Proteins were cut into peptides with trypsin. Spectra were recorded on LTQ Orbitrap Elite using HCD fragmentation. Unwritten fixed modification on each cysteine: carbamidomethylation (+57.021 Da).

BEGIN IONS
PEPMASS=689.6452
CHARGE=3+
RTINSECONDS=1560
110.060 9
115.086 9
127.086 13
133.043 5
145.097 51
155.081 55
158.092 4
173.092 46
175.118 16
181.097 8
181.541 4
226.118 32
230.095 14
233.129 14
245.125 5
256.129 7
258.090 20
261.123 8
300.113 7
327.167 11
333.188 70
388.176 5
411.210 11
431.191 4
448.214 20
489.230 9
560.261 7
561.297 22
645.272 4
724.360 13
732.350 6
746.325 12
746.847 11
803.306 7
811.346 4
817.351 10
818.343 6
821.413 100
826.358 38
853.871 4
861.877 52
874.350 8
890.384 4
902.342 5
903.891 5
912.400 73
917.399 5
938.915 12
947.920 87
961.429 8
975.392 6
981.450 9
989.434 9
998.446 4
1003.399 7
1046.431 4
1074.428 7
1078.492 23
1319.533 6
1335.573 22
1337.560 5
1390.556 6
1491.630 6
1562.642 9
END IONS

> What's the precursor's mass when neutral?
From (m/z − 1.00728) × 3 we get 2065.914 Da.

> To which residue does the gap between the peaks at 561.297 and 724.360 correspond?
The interval measures 163.063 and matches tyrosine (Y), residue mass 163.063.

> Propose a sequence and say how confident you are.
ATATACRPCPCPYIDASR 99%

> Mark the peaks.
Imm-C(cam)	133.043
a2	145.097
b2-H2O	155.081
y1-NH3	158.092
b2	173.092
y1	175.118
b3-H2O	226.118
int. PC-CO	230.095
int. PY-CO	233.129
y2-NH3	245.125
int. PC	258.090
int. PY	261.123
b4-H2O	327.167
y3	333.188
int. ACR	388.176
y7²⁺	411.210
y4-NH3	431.191
y4	448.214
int. PYID	489.230
y5	561.297
y6	724.360
b7	732.350
y13-H2O²⁺	817.351
y7	821.413
y13²⁺	826.358
y14²⁺	861.877
y15-NH3²⁺	903.891
y15²⁺	912.400
y16-H2O²⁺	938.915
y16²⁺	947.920
a9	961.429
y8	981.450
b9	989.434
y17²⁺	998.446
y9	1078.492
y11	1335.573

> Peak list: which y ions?
y1, y3, y4, y5, y6, y7, y8, y9, y11, y13, y14, y15, y16 and y17.

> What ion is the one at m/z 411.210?
The signal at m/z 411.210 corresponds to y7²⁺, namely the last 7 residues (PYIDASR), charge 2+.